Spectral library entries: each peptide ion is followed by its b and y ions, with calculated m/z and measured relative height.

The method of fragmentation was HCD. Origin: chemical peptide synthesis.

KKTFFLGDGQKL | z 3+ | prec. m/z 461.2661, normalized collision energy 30
129.102	330	b2^2+
132.102	70	y1
257.197	50	b2
260.197	240	y2
280.656	40	y5^2+
309.166	30	y6^2+
326.694	70	b5^2+
358.245	20	b3
365.708	110	y7^2+
383.237	100	b6^2+
388.255	20	y3
445.277	280	y4
469.261	40	b8^2+
505.313	70	b4
560.304	180	y5
561.801	20	b10^2+
617.325	999	y6
625.848	30	b11^2+
627.348	20	y11^2+
652.382	230	b5
730.409	150	y7
765.466	50	b6
877.478	10	y8

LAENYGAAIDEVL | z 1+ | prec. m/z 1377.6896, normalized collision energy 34
132.102	49	y1
185.128	901	b2
231.170	82	y2
314.171	475	b3
428.214	770	b4
591.277	999	b5
648.299	295	b6
719.336	573	b7
790.373	622	b8
903.457	115	b9
1018.484	65	b10
1147.527	49	b11

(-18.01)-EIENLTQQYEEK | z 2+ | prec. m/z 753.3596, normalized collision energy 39
147.113	619	y1
225.123	999	b2
276.155	779	y2
354.166	629	b3
468.209	430	b4
568.261	789	y4
581.293	480	b5
682.341	90	b6
696.320	360	y5
824.378	260	y6
925.426	589	y7
1038.510	100	y8